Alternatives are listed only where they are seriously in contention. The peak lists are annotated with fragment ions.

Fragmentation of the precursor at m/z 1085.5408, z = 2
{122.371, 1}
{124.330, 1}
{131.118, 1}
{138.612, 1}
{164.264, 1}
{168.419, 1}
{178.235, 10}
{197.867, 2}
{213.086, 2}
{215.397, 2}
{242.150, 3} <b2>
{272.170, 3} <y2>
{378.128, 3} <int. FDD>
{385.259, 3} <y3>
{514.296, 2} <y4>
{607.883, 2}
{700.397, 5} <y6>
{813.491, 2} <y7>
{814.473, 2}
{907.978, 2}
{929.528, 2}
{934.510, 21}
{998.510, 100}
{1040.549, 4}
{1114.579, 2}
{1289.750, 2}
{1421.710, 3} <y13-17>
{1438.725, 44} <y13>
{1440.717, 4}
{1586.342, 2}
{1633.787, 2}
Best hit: LQFDDLPNNGQDISVELPR
Assignment confidence: probable, 90%
Not ruled out: none
Calculated monoisotopic mass: 2169.0702 Da
Error: -1.5 ppm
Share of listed intensity explained: 29%
Cleavages seen: 7 of 18
Source protein: Uncharacterized protein LOC113505626 isoform X1 (LOC113505626, A0A7E5WTR7)
Order not fixed by the main ion series: L1-Q2, F3-L6, P7-D12, S14-V15, P18-R19

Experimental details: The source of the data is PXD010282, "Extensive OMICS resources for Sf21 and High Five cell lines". Organisms in this study: Spodoptera frugiperda and Trichoplusia ni. Sample details: strain: High Five; material: cells; extract: tryptic peptides, high pH reversed-phase prefractionated; method: MaxQuant Andromeda peak list, HCD FTMS. The digestion used trypsin. The peak lists were processed by MaxQuant, which moves fragments of known charge to their 1+ m/z.